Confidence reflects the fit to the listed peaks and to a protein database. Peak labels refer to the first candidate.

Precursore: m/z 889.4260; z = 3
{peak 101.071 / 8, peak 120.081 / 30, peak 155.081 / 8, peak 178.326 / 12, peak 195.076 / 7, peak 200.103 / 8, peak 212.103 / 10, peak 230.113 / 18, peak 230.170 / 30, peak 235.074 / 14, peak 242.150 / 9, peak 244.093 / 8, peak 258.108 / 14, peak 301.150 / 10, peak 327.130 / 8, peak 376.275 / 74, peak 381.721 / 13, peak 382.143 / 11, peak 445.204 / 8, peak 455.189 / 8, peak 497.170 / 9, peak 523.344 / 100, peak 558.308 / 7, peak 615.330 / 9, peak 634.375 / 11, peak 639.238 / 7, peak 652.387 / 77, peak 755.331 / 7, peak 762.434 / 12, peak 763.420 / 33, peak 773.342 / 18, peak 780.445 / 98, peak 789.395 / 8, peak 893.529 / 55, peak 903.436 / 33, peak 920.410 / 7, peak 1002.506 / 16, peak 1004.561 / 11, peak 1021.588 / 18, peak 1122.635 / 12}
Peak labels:
101.071	a(2)
120.081	F immonium
200.103	b(3)
212.103	QT-H2O internal
230.113	QT internal
230.170	whole tag
235.074	SM[+15.9949] internal
242.150	QI internal
244.093	DQ internal
258.108	QE internal
301.150	SNV internal
376.275	y(1)
381.721	y(4)-H2O++
382.143	FSM[+15.9949] internal
455.189	b(6)-H2O
497.170	SM[+15.9949]FD internal
523.344	y(2)
634.375	y(3)-H2O
652.387	y(3)
755.331	b(9)-H2O
762.434	y(4)-H2O
763.420	y(4)-NH3
773.342	b(9)
780.445	y(4)
893.529	y(5)
920.410	b(10)
1004.561	y(6)-NH3
1021.588	y(6)
1122.635	y(7)
Possible sequences: {"AGAEGSSNVFSM[+15.9949]FDQTQIQEFK[+229.1629]": "90%"}
PTMs: oxidation on M12 and a TMT 6/10/11-plex tag on K22
Calculated mass: 2665.2533 Da
Precursor mass error: +1.1 ppm
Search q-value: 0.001
From protein: Myosin regulatory light chain 11 (Myl11, P97457)
Organism: Mus musculus
Measured neutral mass: 2665.256 Da
Stretches of unproven order: A1-A3, E4-V9, S11-Q15

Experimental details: Sample: Mus musculus. The sample: strain: C57BL/6J; material: quadriceps muscle; extract: TiO2 phosphopeptide enrichment (acetyl-lysine flow-through); sex: male; mixed groups: young, aged, aged + Corylin, pooled reference. Protease used: trypsin. Analysis was carried out on Orbitrap Fusion Lumos.